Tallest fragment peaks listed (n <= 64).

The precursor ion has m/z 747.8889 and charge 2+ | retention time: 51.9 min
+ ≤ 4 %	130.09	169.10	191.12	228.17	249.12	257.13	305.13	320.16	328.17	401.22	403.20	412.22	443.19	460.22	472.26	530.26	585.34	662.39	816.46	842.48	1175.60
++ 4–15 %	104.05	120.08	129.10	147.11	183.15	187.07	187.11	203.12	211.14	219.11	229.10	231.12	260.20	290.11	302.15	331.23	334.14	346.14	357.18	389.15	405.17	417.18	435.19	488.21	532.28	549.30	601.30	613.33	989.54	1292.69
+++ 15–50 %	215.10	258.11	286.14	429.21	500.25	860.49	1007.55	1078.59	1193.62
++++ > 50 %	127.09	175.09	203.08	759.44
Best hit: AMVDAFTPIW(diox)ALK
Estimated confidence: probable
Share of listed intensity explained: 82%
Bond coverage: 11 of 12
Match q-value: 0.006
Neutral mass: 1493.763 Da
What each peak is: 147.11 y1, 260.20 y2, 331.23 y3, 549.30 y4, 662.39 y5, 759.44 y6, 860.49 y7, 1007.55 y8, 1078.59 y9, 1193.62 y10, 1292.69 y11, 203.08 b2, 302.15 b3, 417.18 b4, 488.21 b5, 129.10 y1-H2O, 130.09 y1-NH3, 532.28 y4-NH3, 842.48 y7-H2O, 989.54 y8-H2O, 1175.60 y10-H2O, 175.09 a2, 460.22 a5, 183.15 internal-PI-CO, 187.07 internal-DA, 187.11 internal-VD-CO, 191.12 internal-AF-CO, 203.12 internal-MV-CO, 211.14 internal-PI, 215.10 internal-VD, 219.11 internal-AF, 231.12 internal-MV, 249.12 internal-FT, 286.14 internal-VDA, 290.11 internal-W(diox)A, 320.16 internal-AFT, 334.14 internal-DAF, 346.14 internal-MVD, 403.20 internal-IW(diox)A, 429.21 internal-PIW(diox), 435.19 internal-DAFT, 500.25 internal-PIW(diox)A, 530.26 internal-TPIW(diox), 613.33 internal-PIW(diox)AL, 104.05 immonium M, 120.08 immonium F

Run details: Proteins were proteolysed with trypsin. Instrument: Q Exactive HF (fragmentation by HCD).